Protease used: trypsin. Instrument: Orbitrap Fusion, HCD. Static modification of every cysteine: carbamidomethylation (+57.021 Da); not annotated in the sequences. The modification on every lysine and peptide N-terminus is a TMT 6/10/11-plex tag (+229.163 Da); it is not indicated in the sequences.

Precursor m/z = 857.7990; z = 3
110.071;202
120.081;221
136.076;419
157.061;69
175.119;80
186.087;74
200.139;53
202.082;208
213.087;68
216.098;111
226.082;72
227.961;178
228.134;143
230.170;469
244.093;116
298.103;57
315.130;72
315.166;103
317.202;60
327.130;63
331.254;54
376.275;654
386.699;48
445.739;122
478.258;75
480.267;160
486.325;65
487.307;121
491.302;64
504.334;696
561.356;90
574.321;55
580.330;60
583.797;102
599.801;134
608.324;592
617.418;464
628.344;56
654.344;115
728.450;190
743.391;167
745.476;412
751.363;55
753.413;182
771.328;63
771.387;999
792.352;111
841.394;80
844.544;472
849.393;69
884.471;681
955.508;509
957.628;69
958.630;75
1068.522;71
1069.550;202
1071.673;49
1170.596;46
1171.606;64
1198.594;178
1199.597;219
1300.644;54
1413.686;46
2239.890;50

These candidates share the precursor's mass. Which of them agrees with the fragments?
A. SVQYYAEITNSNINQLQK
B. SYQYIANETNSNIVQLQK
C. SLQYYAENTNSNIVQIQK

Candidate B. Totals of matched b and y ions: 5 for A, 16 for B and 12 for C.

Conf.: very high, 99%
Peak labels:
376.275  y1+
504.334  y2+
617.418  y3+
745.476  y4+
844.544  y5+
957.628  y6+
1071.673  y7+
317.202  b1+
480.267  b2+
608.324  b3+
771.387  b4+
884.471  b5+
955.508  b6+
1069.550  b7+
1198.594  b8+
1413.686  b10+
486.325  y2-H2O+
487.307  y2-NH3+
728.450  y4-NH3+
580.330  a3+
743.391  a4+
1170.596  a8+
186.087  internal AN
200.139  internal NI-CO
202.082  internal NS
216.098  internal TN
226.082  internal NE-H2O
228.134  internal NI
244.093  internal NE
315.130  internal ANE
315.166  internal SNI
136.076  Y immonium
230.170  intact tag
958.630  y6+ iso1
1171.606  a8+ iso1
1199.597  b8+ iso1